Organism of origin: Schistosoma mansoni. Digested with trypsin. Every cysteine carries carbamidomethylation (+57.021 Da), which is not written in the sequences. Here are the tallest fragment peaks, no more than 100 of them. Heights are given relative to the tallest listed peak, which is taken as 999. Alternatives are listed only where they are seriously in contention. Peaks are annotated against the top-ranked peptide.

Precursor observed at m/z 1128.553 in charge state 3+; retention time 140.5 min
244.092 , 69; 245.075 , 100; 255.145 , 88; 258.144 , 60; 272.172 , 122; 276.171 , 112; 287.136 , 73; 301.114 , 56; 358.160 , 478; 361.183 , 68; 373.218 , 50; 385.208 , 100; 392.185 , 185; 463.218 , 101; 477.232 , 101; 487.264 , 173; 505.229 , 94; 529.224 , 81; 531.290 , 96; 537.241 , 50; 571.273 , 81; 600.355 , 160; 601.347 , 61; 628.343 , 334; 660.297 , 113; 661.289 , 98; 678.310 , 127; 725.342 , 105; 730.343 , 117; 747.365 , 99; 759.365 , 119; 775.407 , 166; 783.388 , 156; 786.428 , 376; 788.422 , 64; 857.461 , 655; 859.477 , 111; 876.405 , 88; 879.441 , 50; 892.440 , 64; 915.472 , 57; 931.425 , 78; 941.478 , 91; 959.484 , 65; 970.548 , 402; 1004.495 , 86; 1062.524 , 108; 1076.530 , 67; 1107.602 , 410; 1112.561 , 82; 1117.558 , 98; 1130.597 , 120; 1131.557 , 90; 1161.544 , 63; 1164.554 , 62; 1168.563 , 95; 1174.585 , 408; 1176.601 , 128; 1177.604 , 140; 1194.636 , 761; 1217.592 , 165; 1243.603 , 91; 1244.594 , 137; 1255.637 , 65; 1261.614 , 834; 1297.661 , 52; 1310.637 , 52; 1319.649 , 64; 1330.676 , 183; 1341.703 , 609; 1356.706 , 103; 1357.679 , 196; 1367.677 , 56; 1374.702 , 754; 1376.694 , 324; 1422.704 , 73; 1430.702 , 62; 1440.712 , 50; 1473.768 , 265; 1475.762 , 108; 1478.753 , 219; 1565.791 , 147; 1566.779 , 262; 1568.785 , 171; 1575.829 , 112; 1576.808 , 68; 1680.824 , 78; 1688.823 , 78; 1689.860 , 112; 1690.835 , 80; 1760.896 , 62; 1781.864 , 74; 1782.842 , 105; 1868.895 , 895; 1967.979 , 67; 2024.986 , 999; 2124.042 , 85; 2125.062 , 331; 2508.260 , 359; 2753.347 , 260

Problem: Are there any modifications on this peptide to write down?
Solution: No, none to report.

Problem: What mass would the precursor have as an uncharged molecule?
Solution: Subtract 1.00728 from the m/z and multiply the result by 3: 3382.637 Da.

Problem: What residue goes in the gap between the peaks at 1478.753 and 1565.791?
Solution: Taking the difference yields 87.038, in agreement with serine (S), residue mass 87.032.

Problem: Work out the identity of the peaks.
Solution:
272.172,y2 +PR
373.218,y3 +T
487.264,y4 +N
600.355,y5 +I
786.428,y6 +W
857.461,y7 +A
970.548,y8 +L
1107.602,y9 +H
1194.636,y10 +S
1341.703,y11 +F
1478.753,y12 +H
1565.791,y13 +S
783.388,y13 2+
1680.824,y14 +D
1781.864,y15 +T
1868.895,y16 +S
1967.979,y17 +V
2024.986,y18 +G
2124.042,y19 +V
1062.524,y19 2+
1176.601,y21 2+ +EV
2508.260,y23 +GV
358.160,b3 +IDE
505.229,b4 +F
747.365,b6 +KN
876.405,b7 +E
1161.544,b10 +GVE
255.145,y2-NH3
385.208,y6-NH3 2+
1177.604,y10-NH3
1004.495,y18-NH3 2+
1217.592,y22-NH3 2+
1310.637,y24-NH3 2+
1367.677,y25-NH3 2+
730.343,b6-NH3
1440.712,b26-NH3 2+
477.232,a4
244.092,NE internal
245.075,DE internal
276.171,FK internal
301.114,NEG internal

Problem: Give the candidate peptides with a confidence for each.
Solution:
1. IDEFKNEGVEVVGVSTDSHFSHLAWINTPR - good

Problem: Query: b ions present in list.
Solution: b3, b4, b6, b7 and b10.